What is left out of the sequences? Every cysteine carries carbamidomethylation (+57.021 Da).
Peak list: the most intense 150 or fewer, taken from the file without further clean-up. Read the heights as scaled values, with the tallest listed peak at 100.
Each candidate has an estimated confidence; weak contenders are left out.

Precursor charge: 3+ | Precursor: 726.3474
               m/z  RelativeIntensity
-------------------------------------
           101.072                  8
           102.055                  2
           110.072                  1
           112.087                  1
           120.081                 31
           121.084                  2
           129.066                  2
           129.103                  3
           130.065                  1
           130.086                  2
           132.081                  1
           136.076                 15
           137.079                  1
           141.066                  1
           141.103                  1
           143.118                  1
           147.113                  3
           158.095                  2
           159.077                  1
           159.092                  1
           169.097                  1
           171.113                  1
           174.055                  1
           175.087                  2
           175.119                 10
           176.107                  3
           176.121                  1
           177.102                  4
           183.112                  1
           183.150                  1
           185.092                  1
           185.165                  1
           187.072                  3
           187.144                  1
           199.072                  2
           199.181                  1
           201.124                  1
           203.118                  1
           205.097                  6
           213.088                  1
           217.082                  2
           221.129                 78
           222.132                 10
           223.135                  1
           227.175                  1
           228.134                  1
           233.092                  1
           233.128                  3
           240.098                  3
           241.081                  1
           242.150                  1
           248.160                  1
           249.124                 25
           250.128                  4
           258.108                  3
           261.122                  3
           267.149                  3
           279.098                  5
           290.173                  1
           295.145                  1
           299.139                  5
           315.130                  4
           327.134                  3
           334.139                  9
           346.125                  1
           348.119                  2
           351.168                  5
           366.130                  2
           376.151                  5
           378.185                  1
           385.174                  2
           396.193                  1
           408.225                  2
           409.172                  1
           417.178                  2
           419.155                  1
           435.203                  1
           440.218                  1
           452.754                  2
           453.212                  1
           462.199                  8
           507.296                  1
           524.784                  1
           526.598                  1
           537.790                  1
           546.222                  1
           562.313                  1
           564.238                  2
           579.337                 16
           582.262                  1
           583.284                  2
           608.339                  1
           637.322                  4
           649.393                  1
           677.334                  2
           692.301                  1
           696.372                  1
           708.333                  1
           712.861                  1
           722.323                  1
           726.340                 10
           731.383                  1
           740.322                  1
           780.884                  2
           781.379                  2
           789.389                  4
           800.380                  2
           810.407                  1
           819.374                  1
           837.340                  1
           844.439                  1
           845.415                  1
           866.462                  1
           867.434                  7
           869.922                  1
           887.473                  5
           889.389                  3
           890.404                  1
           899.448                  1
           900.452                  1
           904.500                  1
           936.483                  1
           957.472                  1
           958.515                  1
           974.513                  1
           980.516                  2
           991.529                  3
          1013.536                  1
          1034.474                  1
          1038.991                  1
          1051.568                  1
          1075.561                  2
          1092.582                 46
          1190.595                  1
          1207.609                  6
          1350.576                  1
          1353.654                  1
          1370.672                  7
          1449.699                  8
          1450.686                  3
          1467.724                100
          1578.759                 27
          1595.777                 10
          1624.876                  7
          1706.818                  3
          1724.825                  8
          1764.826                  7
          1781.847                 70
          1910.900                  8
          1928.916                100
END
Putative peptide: TFFGEQPYDTSPIDFTRR
Certainty: 0.99
Explained intensity: 84% | Bonds covered: 12 of 17 | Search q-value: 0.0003 | From protein: Acetyl-CoA carboxylase, putative (Tb08.10K10.720, Q57YR7) | Location: 386-403 | Precursor neutral mass: 2176.020 Da | Order taken from the database: T1-F2, P12-D14, F15-R17
Peak assignments: 101.072 immonium Q | 102.055 immonium E | 112.087 immonium R-17 | 120.081 immonium F | 121.084 immonium F iso1 | 136.076 immonium Y | 137.079 immonium Y iso1 | 158.095 y1-17 | 159.077 int. GE-28 | 175.119 y1 | 176.121 y1 iso1 | 177.102 int. FG-28 | 185.092 int. SP | 187.072 int. GE | 199.072 int. DT-18 | 205.097 int. FG | 217.082 int. DT | 221.129 a2 | 222.132 a2 iso1 | 223.135 a2 iso2 | 233.128 int. PY-28 | 240.098 int. EQ-18 | 249.124 b2 | 250.128 b2 iso1 | 258.108 int. EQ | 261.122 int. PY | 267.149 int. FF-28 | 279.098 int. YD | 290.173 y4^2 | 295.145 int. FF | 315.130 int. GEQ | 334.139 int. FGE | 376.151 int. PYD | 378.185 b3-18 | 396.193 b3 | 435.203 b4-18 | 452.754 y7^2 | 453.212 b4 | 462.199 int. FGEQ | 537.790 y9-18^2 | 562.313 y4-17 | 579.337 y4 | 582.262 b5 | 677.334 y5-17 | 692.301 b6-18 | 789.389 y13-18^2 | 887.473 y7-17 | 904.500 y7 | 974.513 y8-17 | 991.529 y8 | 1075.561 y9-17 | 1092.582 y9 | 1207.609 y10 | 1353.654 y11-17 | 1370.672 y11 | 1467.724 y12 | 1578.759 y13-17 | 1595.777 y13 | 1706.818 y14-18 | 1724.825 y14 | 1764.826 y15-17 | 1781.847 y15 | 1910.900 y16-18 | 1928.916 y16

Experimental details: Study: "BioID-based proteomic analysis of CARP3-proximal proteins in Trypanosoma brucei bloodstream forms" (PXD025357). Material from Trypanosoma brucei was analysed. The study asks which proteins lie close to the flagellar tip protein CARP3, which is needed for social motility and tsetse fly salivary gland colonization in Trypanosoma brucei. Sample conditions: material: cells; time: bloodstream form. Digestion enzyme: trypsin. Analysis was carried out on Q Exactive. The peak lists were processed by MaxQuant, which moves fragments of known charge to their 1+ m/z.